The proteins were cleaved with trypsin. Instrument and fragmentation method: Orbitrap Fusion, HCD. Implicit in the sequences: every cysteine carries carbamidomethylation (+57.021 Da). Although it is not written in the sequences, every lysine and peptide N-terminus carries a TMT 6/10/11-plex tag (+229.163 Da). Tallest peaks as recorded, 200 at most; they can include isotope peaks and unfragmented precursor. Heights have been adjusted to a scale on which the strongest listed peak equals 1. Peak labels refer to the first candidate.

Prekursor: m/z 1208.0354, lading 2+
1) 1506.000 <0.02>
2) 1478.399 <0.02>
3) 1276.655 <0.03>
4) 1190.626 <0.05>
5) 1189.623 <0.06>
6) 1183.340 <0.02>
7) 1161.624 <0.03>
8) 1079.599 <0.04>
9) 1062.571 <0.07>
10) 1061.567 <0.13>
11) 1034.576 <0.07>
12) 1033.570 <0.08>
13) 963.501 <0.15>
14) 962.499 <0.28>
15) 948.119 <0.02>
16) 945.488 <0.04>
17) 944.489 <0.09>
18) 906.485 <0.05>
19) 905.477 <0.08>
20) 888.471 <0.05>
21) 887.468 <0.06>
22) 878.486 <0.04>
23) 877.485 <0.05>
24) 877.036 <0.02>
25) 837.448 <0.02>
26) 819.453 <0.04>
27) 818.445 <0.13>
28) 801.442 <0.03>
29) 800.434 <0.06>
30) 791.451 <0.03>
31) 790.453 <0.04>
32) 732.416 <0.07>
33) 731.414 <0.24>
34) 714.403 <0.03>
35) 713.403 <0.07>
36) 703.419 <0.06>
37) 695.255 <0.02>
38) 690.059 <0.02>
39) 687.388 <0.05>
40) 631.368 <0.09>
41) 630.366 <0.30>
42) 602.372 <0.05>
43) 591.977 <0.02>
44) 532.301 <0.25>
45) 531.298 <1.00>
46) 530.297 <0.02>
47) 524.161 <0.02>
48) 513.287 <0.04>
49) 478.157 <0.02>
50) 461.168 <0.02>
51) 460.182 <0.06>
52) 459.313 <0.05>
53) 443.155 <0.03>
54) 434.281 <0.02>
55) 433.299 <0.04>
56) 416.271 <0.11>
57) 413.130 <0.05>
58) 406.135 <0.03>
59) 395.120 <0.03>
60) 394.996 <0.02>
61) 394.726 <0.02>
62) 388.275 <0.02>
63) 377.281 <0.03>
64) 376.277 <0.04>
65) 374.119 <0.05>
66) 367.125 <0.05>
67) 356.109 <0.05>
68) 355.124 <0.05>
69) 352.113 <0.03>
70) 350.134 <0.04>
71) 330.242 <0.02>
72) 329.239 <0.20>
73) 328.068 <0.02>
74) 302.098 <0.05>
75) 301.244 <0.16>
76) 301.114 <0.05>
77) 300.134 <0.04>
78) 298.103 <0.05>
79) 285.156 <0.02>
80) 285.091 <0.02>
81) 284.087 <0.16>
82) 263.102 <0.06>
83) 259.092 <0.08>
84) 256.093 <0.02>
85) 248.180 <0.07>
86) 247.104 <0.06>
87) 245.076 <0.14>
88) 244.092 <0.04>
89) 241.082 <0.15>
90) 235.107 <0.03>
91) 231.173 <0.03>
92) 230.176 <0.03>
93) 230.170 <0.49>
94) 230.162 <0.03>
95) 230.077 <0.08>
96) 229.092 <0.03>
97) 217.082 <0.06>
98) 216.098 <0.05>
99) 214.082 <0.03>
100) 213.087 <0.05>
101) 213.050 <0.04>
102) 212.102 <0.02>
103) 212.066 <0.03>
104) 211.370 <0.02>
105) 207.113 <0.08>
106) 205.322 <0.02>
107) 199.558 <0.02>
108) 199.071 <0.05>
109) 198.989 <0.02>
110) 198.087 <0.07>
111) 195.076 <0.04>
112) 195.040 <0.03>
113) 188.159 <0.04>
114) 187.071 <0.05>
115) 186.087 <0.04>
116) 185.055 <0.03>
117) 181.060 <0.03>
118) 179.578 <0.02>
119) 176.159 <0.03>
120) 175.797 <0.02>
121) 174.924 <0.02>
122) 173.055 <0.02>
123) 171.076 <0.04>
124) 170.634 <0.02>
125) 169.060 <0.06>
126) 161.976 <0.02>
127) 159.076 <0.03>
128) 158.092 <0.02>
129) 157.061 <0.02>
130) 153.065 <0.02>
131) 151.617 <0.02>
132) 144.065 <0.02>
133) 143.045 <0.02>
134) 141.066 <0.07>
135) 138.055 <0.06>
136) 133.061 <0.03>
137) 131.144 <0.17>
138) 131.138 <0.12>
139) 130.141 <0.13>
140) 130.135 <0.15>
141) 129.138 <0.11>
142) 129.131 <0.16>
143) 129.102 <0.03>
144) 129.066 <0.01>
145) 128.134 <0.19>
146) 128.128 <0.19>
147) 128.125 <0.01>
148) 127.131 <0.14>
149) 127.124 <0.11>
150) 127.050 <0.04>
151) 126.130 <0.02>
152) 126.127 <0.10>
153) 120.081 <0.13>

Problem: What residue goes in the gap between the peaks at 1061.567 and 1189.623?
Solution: The residue mass of glutamine (Q) is 128.059, which matches the gap of 128.056.

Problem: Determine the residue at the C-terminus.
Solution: Asparagine [N].

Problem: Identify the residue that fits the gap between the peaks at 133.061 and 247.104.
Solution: That is a gap of 114.043, so it matches asparagine (N) (residue mass 114.043).

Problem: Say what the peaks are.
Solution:
y1: 133.06
y2: 247.10
b1: 329.24
b2: 416.27
b3: 531.30
b4: 630.37
b5: 731.41
b6: 818.45
b7: 905.48
b8: 962.50
b9: 1061.57
b10: 1189.62
b11: 1276.66
y2-H2O: 229.09
y2-NH3: 230.08
y3-NH3: 301.11
b3-H2O: 513.29
b5-H2O: 713.40
b6-H2O: 800.43
b7-H2O: 887.47
b8-H2O: 944.49
a1: 301.24
a2: 388.28
a4: 602.37
a5: 703.42
a6: 790.45
a7: 877.49
a9: 1033.57
a10: 1161.62
int AN-CO: 158.09
int EG-CO: 159.08
int EG-H2O: 169.06
int GD: 173.06
int AN: 186.09
int EG: 187.07
int QS-H2O: 198.09
int SF-CO: 207.11
int QS: 216.10
int DE-CO: 217.08
int SF: 235.11
int EE-H2O: 241.08
int GDA: 244.09
int DE: 245.08
int EE: 259.09
int FD: 263.10
int EGD-H2O: 284.09
int GVQ: 285.16
int EGD: 302.10
int SFD: 350.13
int DEE-H2O: 356.11
int DEE: 374.12
immonium F: 120.08
whole tag: 230.17
reporter ion: 126.13
reporter ion: 126.13
reporter ion: 127.12
reporter ion: 127.13
reporter ion: 128.13
reporter ion: 128.13
reporter ion: 128.13
reporter ion: 129.13
reporter ion: 129.14
reporter ion: 130.14
reporter ion: 130.14
reporter ion: 131.14
reporter ion: 131.14
whole tag M+1: 231.17
int EGD-H2O M+1: 285.09
b1 M+1: 330.24
b3 M+1: 532.30
b4 M+1: 631.37
b5-H2O M+1: 714.40
b5 M+1: 732.42
a6 M+1: 791.45
b6-H2O M+1: 801.44
b6 M+1: 819.45
a7 M+1: 878.49
b7-H2O M+1: 888.47
b7 M+1: 906.49
b8-H2O M+1: 945.49
b8 M+1: 963.50
a9 M+1: 1034.58
b9 M+1: 1062.57
b10 M+1: 1190.63

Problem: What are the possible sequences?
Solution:
* VSDVTSSGVQSFDEEEGDANN - 99%

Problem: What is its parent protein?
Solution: Protein FAM131B (Fam131b, Q568Z1), residues 312 to 332.